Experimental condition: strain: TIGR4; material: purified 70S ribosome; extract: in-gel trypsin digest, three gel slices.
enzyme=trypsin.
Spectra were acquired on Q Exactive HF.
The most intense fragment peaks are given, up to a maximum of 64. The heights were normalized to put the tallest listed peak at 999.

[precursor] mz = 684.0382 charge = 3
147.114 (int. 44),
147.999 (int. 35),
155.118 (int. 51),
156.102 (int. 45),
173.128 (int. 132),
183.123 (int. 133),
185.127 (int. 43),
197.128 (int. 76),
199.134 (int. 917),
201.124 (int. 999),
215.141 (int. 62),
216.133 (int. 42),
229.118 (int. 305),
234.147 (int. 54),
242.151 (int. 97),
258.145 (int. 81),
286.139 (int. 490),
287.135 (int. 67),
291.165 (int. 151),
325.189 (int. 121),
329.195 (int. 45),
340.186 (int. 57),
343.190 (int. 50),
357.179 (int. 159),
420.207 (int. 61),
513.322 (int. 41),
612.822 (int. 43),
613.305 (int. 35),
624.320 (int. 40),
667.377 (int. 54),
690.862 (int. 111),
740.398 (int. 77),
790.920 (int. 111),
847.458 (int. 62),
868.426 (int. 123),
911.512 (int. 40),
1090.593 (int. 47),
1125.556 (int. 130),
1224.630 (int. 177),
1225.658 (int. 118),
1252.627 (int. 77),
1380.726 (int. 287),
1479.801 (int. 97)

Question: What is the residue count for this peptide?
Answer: 20 residues.

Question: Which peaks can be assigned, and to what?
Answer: 147.11 -> y1, 185.13 -> AL internal, 197.13 -> LT-H2O internal, 201.12 -> a2, 215.14 -> LT internal, 216.13 -> y2-H2O, 229.12 -> b2, 234.15 -> y2, 242.15 -> LGA internal, 258.15 -> a3, 286.14 -> b3, 291.17 -> y3, 357.18 -> b4, 420.21 -> y4, 612.82 -> y11²⁺, 690.86 -> y13²⁺, 740.40 -> y14²⁺, 790.92 -> y15²⁺, 847.46 -> y16²⁺, 868.43 -> y8, 911.51 -> y18²⁺, 1125.56 -> y10, 1224.63 -> y11, 1380.73 -> y13, 1479.80 -> y14

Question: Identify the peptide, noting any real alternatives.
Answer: DLGALTVGVVTRPFGFEGSK
Probability: 99%

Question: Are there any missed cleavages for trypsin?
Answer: No missed cleavages.

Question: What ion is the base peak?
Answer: At m/z 201.124: a2, corresponding to the first 2 residues (DL), charge 1+, minus CO.

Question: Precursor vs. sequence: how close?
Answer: The theoretical value, m/z 684.0371, yields a relative error of +1.6 ppm.

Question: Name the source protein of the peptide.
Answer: Cell division protein FtsZ (ftsZ, A0A0H2UR32), residues 124 to 143.